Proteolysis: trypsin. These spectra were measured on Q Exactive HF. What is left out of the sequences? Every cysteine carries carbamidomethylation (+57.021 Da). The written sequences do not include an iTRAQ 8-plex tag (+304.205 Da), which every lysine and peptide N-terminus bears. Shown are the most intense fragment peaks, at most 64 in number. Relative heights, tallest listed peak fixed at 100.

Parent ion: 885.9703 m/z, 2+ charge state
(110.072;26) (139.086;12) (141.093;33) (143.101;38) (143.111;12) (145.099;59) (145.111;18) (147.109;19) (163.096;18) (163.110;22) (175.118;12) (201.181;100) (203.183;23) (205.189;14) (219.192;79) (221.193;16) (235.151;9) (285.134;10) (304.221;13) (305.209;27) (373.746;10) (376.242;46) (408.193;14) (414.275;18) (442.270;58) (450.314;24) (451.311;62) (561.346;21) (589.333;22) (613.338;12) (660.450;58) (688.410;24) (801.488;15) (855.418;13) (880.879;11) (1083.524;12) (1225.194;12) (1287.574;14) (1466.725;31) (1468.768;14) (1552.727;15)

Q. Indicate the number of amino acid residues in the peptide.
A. The peptide is 9 residues long.

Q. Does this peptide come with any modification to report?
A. No modification to report.

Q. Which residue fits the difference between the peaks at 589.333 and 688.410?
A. A residue mass of 99.068, that of valine (V), matches the observed gap of 99.077.

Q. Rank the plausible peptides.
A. HFVLDECDK - 98%

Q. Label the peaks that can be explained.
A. y1 (451.311), b1 (442.270), tag ion (305.209), imm. H (110.072), b3 (688.410), b2 (589.333), a2 (561.346), a1 (414.275), b4 (801.488), y4 (855.418), y6 (1083.524)